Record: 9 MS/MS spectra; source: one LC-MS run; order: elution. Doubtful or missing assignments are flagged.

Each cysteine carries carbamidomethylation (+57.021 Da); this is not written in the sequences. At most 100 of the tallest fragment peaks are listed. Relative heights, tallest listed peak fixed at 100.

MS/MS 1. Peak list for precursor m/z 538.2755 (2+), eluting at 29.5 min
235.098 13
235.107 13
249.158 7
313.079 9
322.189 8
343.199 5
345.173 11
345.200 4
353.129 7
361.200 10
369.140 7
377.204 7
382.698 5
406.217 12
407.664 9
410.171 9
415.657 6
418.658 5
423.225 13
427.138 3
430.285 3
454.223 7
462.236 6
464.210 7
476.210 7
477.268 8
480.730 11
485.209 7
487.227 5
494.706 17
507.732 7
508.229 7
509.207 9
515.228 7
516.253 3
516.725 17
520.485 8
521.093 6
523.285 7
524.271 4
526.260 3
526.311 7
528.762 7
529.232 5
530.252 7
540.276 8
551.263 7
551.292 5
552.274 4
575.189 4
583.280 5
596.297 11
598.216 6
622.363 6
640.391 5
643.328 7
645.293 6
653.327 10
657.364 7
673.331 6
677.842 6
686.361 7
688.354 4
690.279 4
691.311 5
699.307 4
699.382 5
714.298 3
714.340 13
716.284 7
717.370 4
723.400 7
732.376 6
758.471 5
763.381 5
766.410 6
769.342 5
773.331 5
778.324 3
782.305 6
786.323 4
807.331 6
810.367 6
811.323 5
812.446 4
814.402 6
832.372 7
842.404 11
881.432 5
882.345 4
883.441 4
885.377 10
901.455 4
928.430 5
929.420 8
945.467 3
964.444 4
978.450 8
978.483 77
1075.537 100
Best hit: PPDLGAYQSK
Conf.: secure, 99%
Chemical formula: C48H74N12O16
Observed mass: 1074.536 Da
Interpreted peaks:
- 345.173: y3-NH3
- 423.225: b4
- 462.236: b5-H2O
- 523.285: a6
- 551.292: b6
- 596.297: y5
- 653.327: y6
- 714.340: b7
- 766.410: y7
- 842.404: b8
- 881.432: y8
- 929.420: b9
- 978.483: y9
- 1075.537: parent

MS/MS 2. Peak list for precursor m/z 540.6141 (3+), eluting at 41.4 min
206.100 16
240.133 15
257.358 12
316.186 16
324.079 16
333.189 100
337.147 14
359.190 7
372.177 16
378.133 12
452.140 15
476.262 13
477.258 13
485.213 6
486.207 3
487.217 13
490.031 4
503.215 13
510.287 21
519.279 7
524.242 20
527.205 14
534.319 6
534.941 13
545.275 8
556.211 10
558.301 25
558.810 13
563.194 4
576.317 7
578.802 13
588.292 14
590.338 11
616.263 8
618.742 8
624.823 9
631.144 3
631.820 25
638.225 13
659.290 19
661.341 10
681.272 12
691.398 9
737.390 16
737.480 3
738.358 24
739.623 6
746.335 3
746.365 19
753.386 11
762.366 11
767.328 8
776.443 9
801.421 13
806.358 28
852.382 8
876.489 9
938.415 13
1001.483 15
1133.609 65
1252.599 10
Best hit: KQN[+0.9840]DEKTSLEIWK
Conf.: probable, 85%
Could also be: KQ[+0.9840]NDEKTSLEIWK (outside chance, 15%)
Too few site-determining ions to place the modification firmly.
Chemical formula: C71H114N18O25
Organism: Flavobacterium johnsoniae
Observed mass: 1618.820 Da
Interpreted peaks (best match):
- 240.133: b2-NH3
- 333.189: y2
- 359.190: internal-EKT
- 487.217: b4
- 534.941: parent-NH3+++
- 558.301: y4-NH3
- 558.810: y9-NH3++
- 616.263: b5
- 624.823: y10++
- 746.365: y12++
- 876.489: y7
- 1133.609: y9

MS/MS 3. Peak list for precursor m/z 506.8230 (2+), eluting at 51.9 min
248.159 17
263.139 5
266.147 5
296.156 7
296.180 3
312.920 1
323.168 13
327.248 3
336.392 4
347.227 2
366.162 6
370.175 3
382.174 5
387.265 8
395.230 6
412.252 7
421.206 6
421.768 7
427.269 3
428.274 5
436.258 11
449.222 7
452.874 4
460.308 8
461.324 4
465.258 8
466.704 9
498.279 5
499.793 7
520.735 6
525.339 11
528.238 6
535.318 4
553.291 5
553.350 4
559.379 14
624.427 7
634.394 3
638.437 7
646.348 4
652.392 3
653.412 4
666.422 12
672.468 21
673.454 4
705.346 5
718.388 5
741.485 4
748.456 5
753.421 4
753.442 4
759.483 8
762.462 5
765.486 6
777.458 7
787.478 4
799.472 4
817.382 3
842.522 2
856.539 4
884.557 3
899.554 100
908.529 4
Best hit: LGT[-18.0106]SIVIVTK
Conf.: favoured, 70%
Could also be: LGTS[-18.0106]IVIVTK (outside chance, 15%)
Too few site-determining ions to place the modification firmly.
Observed mass: 1011.631 Da
Interpreted peaks (best match):
- 248.159: y2
- 323.168: b4-H2O
- 347.227: y3
- 421.768: y8++
- 436.258: b5-H2O
- 460.308: y4
- 535.318: b6-H2O
- 559.379: y5
- 666.422: b7
- 672.468: y6
- 741.485: y7-H2O
- 759.483: y7
- 765.486: b8
- 842.522: y8
- 899.554: y9

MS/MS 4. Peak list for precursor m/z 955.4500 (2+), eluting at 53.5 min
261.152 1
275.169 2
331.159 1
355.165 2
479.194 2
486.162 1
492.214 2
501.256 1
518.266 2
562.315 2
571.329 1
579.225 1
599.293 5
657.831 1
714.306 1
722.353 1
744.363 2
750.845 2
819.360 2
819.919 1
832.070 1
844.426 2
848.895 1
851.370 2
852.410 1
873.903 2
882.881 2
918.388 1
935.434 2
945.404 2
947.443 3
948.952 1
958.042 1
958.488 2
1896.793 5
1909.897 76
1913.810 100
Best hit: SKN[+0.9840]GLQDSEVEWNFQK
Conf.: uncertain, 40%
Could also be: none of these (uncertain, 60%)
Observed mass: 1908.885 Da
Interpreted peaks:
- 275.169: y2
- 331.159: b3
- 722.353: y5
- 744.363: b7
- 1909.897: parent

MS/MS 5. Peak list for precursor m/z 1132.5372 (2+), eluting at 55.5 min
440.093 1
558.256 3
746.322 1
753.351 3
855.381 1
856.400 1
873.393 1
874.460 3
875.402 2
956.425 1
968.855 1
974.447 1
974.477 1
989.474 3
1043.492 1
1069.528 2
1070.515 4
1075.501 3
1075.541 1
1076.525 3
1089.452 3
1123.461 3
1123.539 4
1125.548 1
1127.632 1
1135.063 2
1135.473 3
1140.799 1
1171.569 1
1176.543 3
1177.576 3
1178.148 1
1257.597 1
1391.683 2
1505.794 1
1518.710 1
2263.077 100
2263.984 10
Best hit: NDQSLDSITITSDQN[+0.9840]TLNQR
Conf.: outside chance, 30%
Could also be: NDQSLDSITITSDQNTLN[+0.9840]QR (outside chance, 25%); NDQSLDSITITSDQNTLNQ[+0.9840]R (outside chance, 20%); NDQSLDSITITSDQ[+0.9840]NTLNQR (outside chance, 10%); none of these (outside chance, 15%)
Too few site-determining ions to place the modification firmly.
Organism: Flavobacterium johnsoniae
Observed mass: 2263.060 Da
Interpreted peaks (best match):
- 558.256: b5
- 855.381: b8-H2O
- 873.393: b8
- 956.425: b9-H2O
- 974.447: b9
- 989.474: y8
- 1069.528: b10-H2O
- 1070.515: b10-NH3
- 1075.501: y19++
- 1123.539: parent-H2O++
- 1171.569: b11-NH3
- 1257.597: b12-H2O
- 1391.683: y12
- 1518.710: b14

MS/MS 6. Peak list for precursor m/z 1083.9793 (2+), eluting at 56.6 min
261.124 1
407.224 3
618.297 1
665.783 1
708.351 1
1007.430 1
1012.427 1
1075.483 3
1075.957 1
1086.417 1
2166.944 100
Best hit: KPDFECMVEGHTDDVPYK
Conf.: uncertain, 60%
Could also be: none of these (uncertain, 40%)
Observed mass: 2165.944 Da
Interpreted peaks:
- 407.224: y3
- 665.783: b11++
- 1007.430: b8
- 1075.483: parent-NH3++
- 2166.944: parent

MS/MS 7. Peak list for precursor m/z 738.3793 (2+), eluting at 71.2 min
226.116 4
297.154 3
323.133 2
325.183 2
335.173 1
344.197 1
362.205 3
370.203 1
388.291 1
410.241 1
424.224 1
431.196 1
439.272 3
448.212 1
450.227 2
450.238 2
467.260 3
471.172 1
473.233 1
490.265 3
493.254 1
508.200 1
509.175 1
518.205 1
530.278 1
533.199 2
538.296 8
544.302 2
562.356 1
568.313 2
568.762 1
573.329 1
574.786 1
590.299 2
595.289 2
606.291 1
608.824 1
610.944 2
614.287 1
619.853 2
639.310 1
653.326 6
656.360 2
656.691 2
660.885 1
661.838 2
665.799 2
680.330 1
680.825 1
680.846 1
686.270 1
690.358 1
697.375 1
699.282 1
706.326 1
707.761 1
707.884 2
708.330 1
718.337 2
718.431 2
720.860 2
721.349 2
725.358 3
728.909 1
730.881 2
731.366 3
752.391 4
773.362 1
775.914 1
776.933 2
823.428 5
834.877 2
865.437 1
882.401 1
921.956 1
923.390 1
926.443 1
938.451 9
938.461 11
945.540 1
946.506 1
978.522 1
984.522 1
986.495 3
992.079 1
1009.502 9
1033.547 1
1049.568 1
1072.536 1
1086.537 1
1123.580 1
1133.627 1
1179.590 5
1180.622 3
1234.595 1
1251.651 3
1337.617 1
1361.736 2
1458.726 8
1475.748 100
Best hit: PQAGLAGEVYQTNK
Conf.: secure, 99%
Chemical formula: C64H102N18O22
Observed mass: 1474.744 Da
Interpreted peaks:
- 226.116: b2
- 297.154: b3
- 344.197: y3-H2O
- 362.205: y3
- 450.238: b5-NH3
- 467.260: b5
- 473.233: y4-NH3
- 490.265: y4
- 538.296: b6
- 590.299: y11++
- 653.326: y5
- 680.846: y13-H2O++
- 752.391: y6
- 823.428: b9
- 938.461: y8
- 986.495: b10
- 1009.502: y9
- 1179.590: y11
- 1475.748: parent

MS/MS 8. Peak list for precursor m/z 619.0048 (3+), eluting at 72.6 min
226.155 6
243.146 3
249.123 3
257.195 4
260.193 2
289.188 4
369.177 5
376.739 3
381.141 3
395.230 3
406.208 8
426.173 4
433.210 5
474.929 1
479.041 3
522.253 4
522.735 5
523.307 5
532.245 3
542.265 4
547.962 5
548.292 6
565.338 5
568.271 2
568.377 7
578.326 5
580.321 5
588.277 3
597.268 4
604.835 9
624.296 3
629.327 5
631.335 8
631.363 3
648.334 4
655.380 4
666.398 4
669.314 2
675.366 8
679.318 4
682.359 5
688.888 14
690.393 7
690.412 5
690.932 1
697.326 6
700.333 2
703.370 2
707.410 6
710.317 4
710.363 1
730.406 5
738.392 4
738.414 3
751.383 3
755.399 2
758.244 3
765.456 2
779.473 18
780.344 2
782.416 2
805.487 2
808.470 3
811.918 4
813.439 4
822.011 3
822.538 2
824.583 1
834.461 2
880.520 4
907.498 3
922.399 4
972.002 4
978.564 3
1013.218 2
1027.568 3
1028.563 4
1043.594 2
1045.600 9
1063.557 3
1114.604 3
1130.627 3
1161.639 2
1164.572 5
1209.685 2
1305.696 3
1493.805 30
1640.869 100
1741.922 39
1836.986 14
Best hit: ITFDGLYPNKKPTITF
Conf.: favoured, 75%
Could also be: none of these (outside chance, 25%)
Observed mass: 1853.993 Da
Interpreted peaks:
- 226.155: internal-KP
- 243.146: internal-NK
- 249.123: y2-H2O
- 257.195: internal-KK
- 433.210: internal-FDGL
- 523.307: y9++
- 578.326: y5
- 604.835: y10++
- 629.327: b6-H2O
- 666.398: internal-PNKKPT
- 738.392: b13++
- 811.918: y14-H2O++
- 1028.563: y9-NH3
- 1045.600: y9
- 1493.805: y13
- 1640.869: y14
- 1741.922: y15

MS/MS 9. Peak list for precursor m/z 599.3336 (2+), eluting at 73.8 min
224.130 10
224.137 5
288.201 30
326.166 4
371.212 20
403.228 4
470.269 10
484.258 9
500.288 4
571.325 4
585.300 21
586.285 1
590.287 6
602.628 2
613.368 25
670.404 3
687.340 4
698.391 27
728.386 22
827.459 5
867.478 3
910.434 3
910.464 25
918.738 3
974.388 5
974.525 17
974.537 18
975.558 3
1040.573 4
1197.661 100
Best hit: no confident match
Observed mass: 1196.653 Da

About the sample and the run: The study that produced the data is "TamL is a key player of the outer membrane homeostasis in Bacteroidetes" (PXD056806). Taxon: Flavobacterium johnsoniae. Experimental condition: medium: CYE medium. The digesting enzyme was trypsin. Instrument of acquisition: timsTOF Pro.